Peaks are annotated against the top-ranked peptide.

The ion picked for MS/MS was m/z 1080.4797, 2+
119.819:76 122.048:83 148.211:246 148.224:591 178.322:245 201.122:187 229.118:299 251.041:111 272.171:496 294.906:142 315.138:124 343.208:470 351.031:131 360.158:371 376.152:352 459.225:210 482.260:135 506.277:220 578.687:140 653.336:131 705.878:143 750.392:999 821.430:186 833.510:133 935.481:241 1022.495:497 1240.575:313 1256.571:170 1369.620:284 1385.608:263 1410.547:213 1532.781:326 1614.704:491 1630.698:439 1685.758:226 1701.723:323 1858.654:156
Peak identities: y2 272.17, y3 343.21, y4 506.28, y5 653.34, y6 750.39, y7 821.43, y8 935.48, y9 1022.50, y11 1240.58, y12 1369.62, y15 1630.70, y16 1701.72, b2 229.12, b3 360.16, b4 459.23, b14 1410.55, a2 201.12
Potential peptides:
- DLMVAGGM(ox)ESMSNAPFYAPR	about even, 55%
- DLMVAGGMESM(ox)SNAPFYAPR	about even, 40%
These differ only in where the modification sits.

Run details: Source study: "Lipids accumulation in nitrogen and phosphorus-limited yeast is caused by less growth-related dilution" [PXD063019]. The study covers Yarrowia lipolytica and Rhodotorula toruloides. Sample conditions: strain: IFO0880; material: cells; method: label-free data-dependent acquisition, Orbitrap Fusion Lumos. Protein digestion was performed with trypsin. Fragmented using HCD.